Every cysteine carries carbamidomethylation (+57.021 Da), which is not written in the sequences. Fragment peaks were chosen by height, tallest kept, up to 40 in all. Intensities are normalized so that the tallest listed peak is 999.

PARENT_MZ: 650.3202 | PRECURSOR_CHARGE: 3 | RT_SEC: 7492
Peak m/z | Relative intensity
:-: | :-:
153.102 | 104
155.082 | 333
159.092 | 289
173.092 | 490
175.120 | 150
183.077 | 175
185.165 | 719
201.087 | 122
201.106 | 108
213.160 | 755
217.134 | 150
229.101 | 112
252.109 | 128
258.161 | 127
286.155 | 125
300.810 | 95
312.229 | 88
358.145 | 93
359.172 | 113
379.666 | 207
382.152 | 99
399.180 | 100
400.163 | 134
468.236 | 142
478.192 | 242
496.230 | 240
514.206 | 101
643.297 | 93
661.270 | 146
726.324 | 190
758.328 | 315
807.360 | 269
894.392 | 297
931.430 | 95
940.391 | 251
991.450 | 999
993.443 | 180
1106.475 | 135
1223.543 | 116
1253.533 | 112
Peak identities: 931.430 y7; 1223.543 y9 +EY; 726.324 y11++ +PM; 213.160 b2 +VL; 312.229 b3 +V; 185.165 a2; 358.145 PME internal; 159.092 immonium W
Top candidate: VLVWPMEYSHWM[Oxidation]NIK (75%); alternatively VLVWPMEYSHWM[Oxidation]NLK (15%)
Mass alone cannot separate the I and L versions.

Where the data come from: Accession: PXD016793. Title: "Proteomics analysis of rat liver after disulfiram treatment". Taxon: Rattus norvegicus. Proteins were subjected to digestion with trypsin. MS instrument: Q Exactive | fragmentation: HCD.